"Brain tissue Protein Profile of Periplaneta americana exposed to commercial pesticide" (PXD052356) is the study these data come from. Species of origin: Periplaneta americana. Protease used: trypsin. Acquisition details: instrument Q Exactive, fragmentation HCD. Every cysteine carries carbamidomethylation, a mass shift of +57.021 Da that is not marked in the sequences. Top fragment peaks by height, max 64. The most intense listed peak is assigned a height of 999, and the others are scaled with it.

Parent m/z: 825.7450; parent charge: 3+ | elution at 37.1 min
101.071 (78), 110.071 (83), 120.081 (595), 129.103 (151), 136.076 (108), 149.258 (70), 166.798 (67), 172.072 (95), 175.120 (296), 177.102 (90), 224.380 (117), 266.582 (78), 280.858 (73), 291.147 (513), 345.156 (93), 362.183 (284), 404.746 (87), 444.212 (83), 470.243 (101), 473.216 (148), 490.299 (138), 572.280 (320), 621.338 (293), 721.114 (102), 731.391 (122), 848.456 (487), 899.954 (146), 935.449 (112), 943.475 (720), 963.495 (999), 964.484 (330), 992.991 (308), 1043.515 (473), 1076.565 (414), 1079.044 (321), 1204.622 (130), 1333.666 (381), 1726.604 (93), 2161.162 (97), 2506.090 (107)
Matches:
- GGGFATVSSSYKEQLN(+0.98)NLMTTLR (firm)
Mods: deamidation on N16
Calculated mass: 2474.2111 Da
Precursor mass error: +0.8 ppm
Share of listed intensity explained: 71%
Source protein: Myosin heavy chain, muscle (ANN_16030, A0ABQ8SHU0)
Residues: 1193-1215
Residues the ladder does not order: S9-Y11, N17-L18, T20-L22
Fragment assignments: 101.071 is imm. Q, 120.081 is imm. F, 136.076 is imm. Y, 172.072 is b_3, 175.120 is y_1, 473.216 is b_6-H2O, 490.299 is y_4, 572.280 is b_7-H2O, 621.338 is y_5, 731.391 is y_12++, 848.456 is y_7, 899.954 is y_15++, 943.475 is y_16++, 963.495 is y_8, 992.991 is y_17++, 1043.515 is y_18++, 1076.565 is y_9, 1079.044 is y_19++, 1204.622 is y_10, 1333.666 is y_11